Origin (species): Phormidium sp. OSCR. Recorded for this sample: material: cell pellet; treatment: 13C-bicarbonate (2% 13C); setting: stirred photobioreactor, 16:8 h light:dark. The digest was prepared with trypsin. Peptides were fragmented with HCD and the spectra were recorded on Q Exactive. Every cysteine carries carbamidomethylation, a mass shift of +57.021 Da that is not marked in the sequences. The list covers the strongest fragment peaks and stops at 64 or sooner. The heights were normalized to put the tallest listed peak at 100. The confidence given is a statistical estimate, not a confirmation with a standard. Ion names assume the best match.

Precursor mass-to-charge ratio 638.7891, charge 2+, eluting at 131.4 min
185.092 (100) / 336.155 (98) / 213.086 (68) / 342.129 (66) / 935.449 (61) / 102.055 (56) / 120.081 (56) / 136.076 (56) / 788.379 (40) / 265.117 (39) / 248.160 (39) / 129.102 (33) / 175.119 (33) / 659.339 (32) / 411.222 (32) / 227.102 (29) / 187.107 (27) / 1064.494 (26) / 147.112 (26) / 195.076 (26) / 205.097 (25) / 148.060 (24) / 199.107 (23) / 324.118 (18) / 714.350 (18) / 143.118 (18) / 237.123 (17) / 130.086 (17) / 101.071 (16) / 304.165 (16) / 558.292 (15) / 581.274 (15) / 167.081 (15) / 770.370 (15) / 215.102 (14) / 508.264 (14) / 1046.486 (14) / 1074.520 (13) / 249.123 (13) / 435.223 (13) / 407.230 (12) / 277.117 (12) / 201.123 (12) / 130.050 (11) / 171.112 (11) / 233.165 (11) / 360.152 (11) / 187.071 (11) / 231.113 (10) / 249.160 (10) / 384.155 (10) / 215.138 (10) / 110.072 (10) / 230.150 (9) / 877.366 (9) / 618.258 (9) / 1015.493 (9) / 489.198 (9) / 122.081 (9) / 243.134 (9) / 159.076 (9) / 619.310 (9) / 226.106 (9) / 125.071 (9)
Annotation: 147.112 y1, 248.160 y2, 411.222 y3, 558.292 y4, 659.339 y5, 788.379 y6, 935.449 y7, 1064.494 y8, 581.274 y9(2+), 213.086 b2, 342.129 b3, 489.198 b4, 129.102 y1-H2O, 130.086 y1-NH3, 230.150 y2-H2O, 770.370 y6-H2O, 1046.486 y8-H2O, 195.076 b2-H2O, 324.118 b3-H2O, 185.092 a2, 199.107 int(PE-CO), 227.102 int(PE), 231.113 int(TF-H2O), 237.123 int(YT-CO), 249.123 int(TF), 265.117 int(YT), 277.117 int(EF), 102.055 imm. E, 120.081 imm. F, 136.076 imm. Y
Candidate: DPEFETFYTK, 0.99
Modified residues: none
Molecular formula: C60H81N11O20
Precursor error: -1.8 ppm
Share of listed intensity explained: 64%
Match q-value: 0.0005
Observed mass: 1275.564 Da
Cleavage: one end was not made by the enzyme
Stretches of unproven order: none